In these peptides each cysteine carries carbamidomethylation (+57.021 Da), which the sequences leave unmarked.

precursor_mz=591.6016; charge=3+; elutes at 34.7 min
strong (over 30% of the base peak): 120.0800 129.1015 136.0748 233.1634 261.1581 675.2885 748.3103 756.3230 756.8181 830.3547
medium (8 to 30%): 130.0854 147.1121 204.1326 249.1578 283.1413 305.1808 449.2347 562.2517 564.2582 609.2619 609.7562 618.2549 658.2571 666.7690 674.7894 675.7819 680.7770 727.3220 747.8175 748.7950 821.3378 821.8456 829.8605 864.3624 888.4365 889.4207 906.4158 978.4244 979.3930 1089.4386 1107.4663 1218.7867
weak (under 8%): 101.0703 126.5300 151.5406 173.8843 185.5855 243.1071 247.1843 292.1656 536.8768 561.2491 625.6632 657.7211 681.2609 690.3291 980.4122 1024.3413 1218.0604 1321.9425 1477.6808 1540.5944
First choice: IFYNQQ(deam)NHYDGSTGK [0.55] or IFYNQQN(deam)HYDGSTGK [0.35] or IFYNQ(deam)QNHYDGSTGK [0.05]
Localization is not certain.
From protein: Adiponectin (ADIPOQ, Q15848) | Protein's organism: Homo sapiens | Measured neutral mass: 1771.783 Da
Matched peaks (top candidate): a2 (233.1634); y13++ (756.8181); immonium F (120.0800); immonium Y (136.0748); y12++ (675.2885); y14++ (830.3547); y1-H2O (129.1015); b2 (261.1581); y13-NH3++ (748.3103); y7 (727.3220); y1 (147.1121); y2 (204.1326); y11-H2O++ (609.2619); y12-NH3++ (666.7690); y5 (449.2347); y11-NH3++ (609.7562); y6 (564.2582); y14-NH3++ (821.8456); y3 (305.1808); y10 (1107.4663); y14-H2O++ (821.3378); y13-H2O++ (747.8175); y9 (978.4244); y1-NH3 (130.0854); internal NQ (243.1071); immonium Q (101.0703)

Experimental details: Source organism: Homo sapiens. The protease here was trypsin. The peptide ions were fragmented by HCD.